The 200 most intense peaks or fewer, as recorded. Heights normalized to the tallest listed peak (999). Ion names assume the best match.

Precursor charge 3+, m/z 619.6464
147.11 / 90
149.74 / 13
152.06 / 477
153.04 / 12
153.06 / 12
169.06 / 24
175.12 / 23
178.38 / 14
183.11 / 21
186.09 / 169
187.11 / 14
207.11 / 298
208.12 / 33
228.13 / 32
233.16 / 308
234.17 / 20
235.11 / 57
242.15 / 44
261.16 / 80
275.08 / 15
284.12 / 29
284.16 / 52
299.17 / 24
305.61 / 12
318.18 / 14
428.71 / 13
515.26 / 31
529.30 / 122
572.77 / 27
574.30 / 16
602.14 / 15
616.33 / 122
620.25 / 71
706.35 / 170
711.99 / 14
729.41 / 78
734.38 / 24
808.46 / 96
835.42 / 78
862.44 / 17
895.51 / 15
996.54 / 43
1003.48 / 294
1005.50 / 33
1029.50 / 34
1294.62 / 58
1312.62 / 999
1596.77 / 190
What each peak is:
1312.62 y(12)
233.16 a(2)
1596.77 y(15)
706.35 y(13) 2+
186.09 internal GQ
261.16 b(2)
835.42 y(8)
1294.62 y(12)-H2O
1029.50 y(9)
228.13 internal QV
515.26 y(9) 2+
284.12 internal PAD
572.77 y(10) 2+
734.38 y(7)
299.17 internal LGQ
175.12 y(1)
234.17 a(2) M+1
318.18 b(3)
First choice: FLGQVPADH[Carbamidomethyl]TSGSTNIR [90%]
Error: -0.2 ppm
Intensity explained: 52%
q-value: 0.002
Precursor neutral mass: 1855.917 Da
Residues the ladder does not order: F1-L2, P6-A7, S11-I16

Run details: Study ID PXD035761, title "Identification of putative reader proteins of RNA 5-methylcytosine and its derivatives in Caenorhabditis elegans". Sample from Caenorhabditis elegans. Enzymatic digestion was performed using trypsin. Data were collected on Q Exactive. Note that fragments of known charge are reported as if singly charged.